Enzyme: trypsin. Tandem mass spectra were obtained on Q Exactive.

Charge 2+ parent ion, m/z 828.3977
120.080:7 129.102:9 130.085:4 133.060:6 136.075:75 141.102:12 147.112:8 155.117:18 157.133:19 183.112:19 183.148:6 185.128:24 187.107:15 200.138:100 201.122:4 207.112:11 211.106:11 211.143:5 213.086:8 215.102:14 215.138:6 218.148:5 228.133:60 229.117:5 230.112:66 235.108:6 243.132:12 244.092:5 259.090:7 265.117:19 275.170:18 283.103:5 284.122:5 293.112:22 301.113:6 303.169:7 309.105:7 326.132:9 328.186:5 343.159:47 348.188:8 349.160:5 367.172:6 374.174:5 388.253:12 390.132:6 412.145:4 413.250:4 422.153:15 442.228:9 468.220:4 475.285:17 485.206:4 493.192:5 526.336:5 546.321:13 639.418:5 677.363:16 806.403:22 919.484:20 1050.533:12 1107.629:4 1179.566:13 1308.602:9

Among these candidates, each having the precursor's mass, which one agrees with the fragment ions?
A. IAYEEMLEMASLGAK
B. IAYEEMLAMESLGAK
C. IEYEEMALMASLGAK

The answer is IAYEEMLEMASLGAK, option A.

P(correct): 99%
Identified fragments: y1-18 (129.102) | y1-17 (130.085) | immonium Y (136.075) | y1 (147.112) | a2 (157.133) | b2 (185.128) | y2-18 (200.138) | y2-17 (201.122) | y2 (218.148) | y3 (275.170) | b3 (348.188) | internal EML (374.174) | y4 (388.253) | internal EEM (390.132) | internal YEE (422.153) | y5 (475.285) | internal AYEE (493.192) | y6 (546.321) | y7 (677.363) | y8 (806.403) | y9 (919.484) | y10 (1050.533) | y11 (1179.566) | y12 (1308.602)